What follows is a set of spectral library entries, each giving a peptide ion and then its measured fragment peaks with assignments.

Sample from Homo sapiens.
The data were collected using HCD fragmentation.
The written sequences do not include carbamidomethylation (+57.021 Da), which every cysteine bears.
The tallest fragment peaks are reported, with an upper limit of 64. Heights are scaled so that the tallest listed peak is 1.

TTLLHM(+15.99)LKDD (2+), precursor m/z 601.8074
110.07[0.06] [immonium H]
116.07[0.05]
120.08[0.14]
129.10[0.38]
130.09[0.04]
175.11[0.17] [a2]
203.10[0.38] [b2]
215.14[0.06] [internal-TL]
249.07[0.22] [y2]
249.12[0.06]
262.14[0.05]
273.03[0.06]
277.12[0.08]
284.01[0.08]
298.18[0.50] [b3-H2O]
306.99[0.16]
315.04[0.06]
316.19[0.22] [b3]
377.17[0.24] [y3]
387.68[0.06] [y6^2]
406.97[0.05]
429.27[0.05] [b4]
449.70[0.12]
454.98[0.05]
471.99[0.05]
477.78[0.25] [b8^2]
483.77[0.04]
490.25[0.06] [y4]
496.99[0.27]
500.76[0.49] [y8^2]
503.29[0.06]
507.97[0.08]
511.22[0.17]
511.56[0.15]
511.89[0.04]
535.29[0.60] [b9^2]
544.29[0.05]
551.28[0.16] [y9^2]
552.56[0.05]
560.80[0.05]
566.33[0.14] [b5]
569.81[1.00] [precursor-CH4SO^2]
571.29[0.15]
580.79[0.05]
581.61[0.05]
588.34[0.04]
592.80[0.63] [precursor-H2O^2]
606.57[0.04]
628.27[0.28]
637.29[0.22] [y5]
659.71[0.05]
692.79[0.06]
710.35[0.09] [y6-CH4SO]
713.36[0.08] [b6]
752.44[0.07]
755.41[0.05]
766.32[0.05]
774.35[0.68] [y6]
785.42[0.07]
823.43[0.05] [y7-CH4SO]
826.45[0.29] [b7]
887.43[0.32] [y7]
1000.52[0.21] [y8]
1001.51[0.08]
Assignment confidence: 99%

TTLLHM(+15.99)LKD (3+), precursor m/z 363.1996
110.07[0.06] [immonium H]
129.10[0.33]
130.09[0.38]
134.05[0.06] [y1]
134.99[0.05]
143.12[0.05]
149.02[0.17]
157.10[0.20]
159.08[0.03]
169.13[0.14]
175.11[0.41] [a2]
187.14[0.31] [internal-TL-CO]
197.13[0.29] [internal-TL-H2O]
199.18[0.17] [internal-LL-CO]
203.10[0.32] [b2]
215.14[0.18] [internal-TL]
227.18[0.04] [internal-LL]
238.65[0.03]
242.19[0.03] [internal-LK]
250.99[0.12]
252.65[0.03]
262.14[0.06] [y2]
263.14[0.06]
268.74[0.03]
285.10[0.03] [internal-HM(+15.99)]
298.17[0.06] [y5-CH4SO^2]
321.19[0.14]
330.16[0.34] [y5^2]
335.86[0.10]
342.52[0.68]
351.20[0.06]
354.71[0.05] [y6-CH4SO^2]
357.19[0.20] [precursor-H2O^3]
366.89[0.19]
375.22[0.05] [y3]
376.73[0.10]
386.71[0.49] [y6^2]
389.22[0.03] [internal-M(+15.99)LK]
398.19[0.06] [internal-LHM(+15.99)]
399.23[0.06]
401.30[0.06]
404.90[0.31]
408.56[0.12]
411.25[0.18] [y7-CH4SO^2]
422.25[0.06]
427.26[0.03]
435.25[0.04]
443.25[1.00] [y7^2]
461.77[0.13] [y8-CH4SO^2]
473.65[0.03]
484.77[0.11] [y8-H2O^2]
493.77[0.75] [y8^2]
498.76[0.13]
511.27[0.04] [internal-LLHM(+15.99)]
522.26[0.16] [y4]
560.92[0.03]
593.18[0.03]
595.32[0.06] [y5-CH4SO]
624.35[0.05]
659.32[0.32] [y5]
708.40[0.09] [y6-CH4SO]
725.40[0.04]
772.41[0.25] [y6]
885.49[0.04] [y7]
Assignment confidence: 99%